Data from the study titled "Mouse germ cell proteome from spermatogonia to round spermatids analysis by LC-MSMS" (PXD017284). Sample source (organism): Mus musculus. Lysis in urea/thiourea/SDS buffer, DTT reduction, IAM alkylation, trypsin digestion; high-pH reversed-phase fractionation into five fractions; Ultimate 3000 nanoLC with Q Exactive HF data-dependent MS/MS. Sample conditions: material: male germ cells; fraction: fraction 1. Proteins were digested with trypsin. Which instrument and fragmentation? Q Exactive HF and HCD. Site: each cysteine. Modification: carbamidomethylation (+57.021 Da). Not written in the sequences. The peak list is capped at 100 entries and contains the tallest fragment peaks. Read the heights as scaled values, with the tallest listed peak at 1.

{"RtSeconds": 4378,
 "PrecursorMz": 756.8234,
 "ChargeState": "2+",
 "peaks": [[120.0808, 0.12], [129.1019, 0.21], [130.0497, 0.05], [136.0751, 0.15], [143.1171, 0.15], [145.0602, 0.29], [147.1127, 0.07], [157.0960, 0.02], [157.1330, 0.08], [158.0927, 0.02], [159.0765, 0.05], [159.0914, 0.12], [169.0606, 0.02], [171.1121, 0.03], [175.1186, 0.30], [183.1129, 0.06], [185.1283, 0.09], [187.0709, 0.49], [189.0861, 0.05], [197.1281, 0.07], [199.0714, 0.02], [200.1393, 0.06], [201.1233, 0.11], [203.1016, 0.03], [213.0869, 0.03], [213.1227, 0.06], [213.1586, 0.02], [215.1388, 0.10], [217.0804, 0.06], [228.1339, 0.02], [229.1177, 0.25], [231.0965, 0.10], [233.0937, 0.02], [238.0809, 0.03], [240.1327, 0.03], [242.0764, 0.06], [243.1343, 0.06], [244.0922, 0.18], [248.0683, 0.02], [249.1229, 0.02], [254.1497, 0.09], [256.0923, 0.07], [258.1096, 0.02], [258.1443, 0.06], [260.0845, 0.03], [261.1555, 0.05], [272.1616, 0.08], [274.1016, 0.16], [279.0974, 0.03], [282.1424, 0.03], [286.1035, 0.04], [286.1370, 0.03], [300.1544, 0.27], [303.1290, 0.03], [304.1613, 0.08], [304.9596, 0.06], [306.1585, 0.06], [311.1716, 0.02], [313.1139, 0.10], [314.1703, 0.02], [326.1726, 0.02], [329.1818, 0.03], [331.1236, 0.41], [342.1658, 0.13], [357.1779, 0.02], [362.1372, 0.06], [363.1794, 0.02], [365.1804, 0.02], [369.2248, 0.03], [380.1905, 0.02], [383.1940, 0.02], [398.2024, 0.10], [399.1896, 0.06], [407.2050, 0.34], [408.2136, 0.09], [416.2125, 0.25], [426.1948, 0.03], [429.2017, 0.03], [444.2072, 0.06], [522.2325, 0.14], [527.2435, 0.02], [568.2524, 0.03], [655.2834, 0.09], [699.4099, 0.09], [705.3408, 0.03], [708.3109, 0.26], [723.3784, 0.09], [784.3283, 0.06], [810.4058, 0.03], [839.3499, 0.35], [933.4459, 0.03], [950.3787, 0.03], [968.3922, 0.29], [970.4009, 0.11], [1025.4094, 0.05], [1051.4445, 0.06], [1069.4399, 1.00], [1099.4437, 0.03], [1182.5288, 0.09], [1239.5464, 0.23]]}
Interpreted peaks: 175.1186 = y1 +R; 306.1585 = y2 +M; 407.2050 = y3 +T; 522.2325 = y4 +D; 708.3109 = y5 +W; 839.3499 = y6 +M; 968.3922 = y7 +E; 1069.4399 = y8 +T; 1182.5288 = y9 +I; 1239.5464 = y10 +G; 145.0602 = b2 +SG; 274.1016 = b3 +E; 331.1236 = b4 +G; 444.2072 = b5 +I; 158.0927 = y1-NH3; 950.3787 = y7-H2O; 256.0923 = b3-H2O; 313.1139 = b4-H2O; 426.1948 = b5-H2O; 527.2435 = b6-H2O; 303.1290 = a4; 416.2125 = a5; 143.1171 = internal GI-CO; 159.0765 = internal GE-CO; 169.0606 = internal GE-H2O; 171.1121 = internal GI; 187.0709 = internal GE; 189.0861 = internal DT-CO; 197.1281 = internal IT-H2O; 199.0714 = internal DT-H2O; 203.1016 = internal TE-CO; 213.0869 = internal TE-H2O; 215.1388 = internal IT; 217.0804 = internal DT; 231.0965 = internal TE; 233.0937 = internal TM; 244.0922 = internal GEG; 254.1497 = internal GIT-H2O; 272.1616 = internal GIT; 282.1424 = internal EGI-H2O; 300.1544 = internal EGI; 357.1779 = internal GEGI; 362.1372 = internal TEM; 159.0914 = imm. W
Sequence: SGEGITEMWDTMR (confidence 99%)
Modifications: none; Calculated mass: 1511.6385 Da; Intensity explained: 66%; Bond coverage: 11 of 12; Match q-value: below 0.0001; Protein: Methylmalonic aciduria type A homolog, mitochondrial (Mmaa, Q8C7H1); Species: Mus musculus; Measured neutral mass: 1511.632 Da; Order taken from the database: S1-G2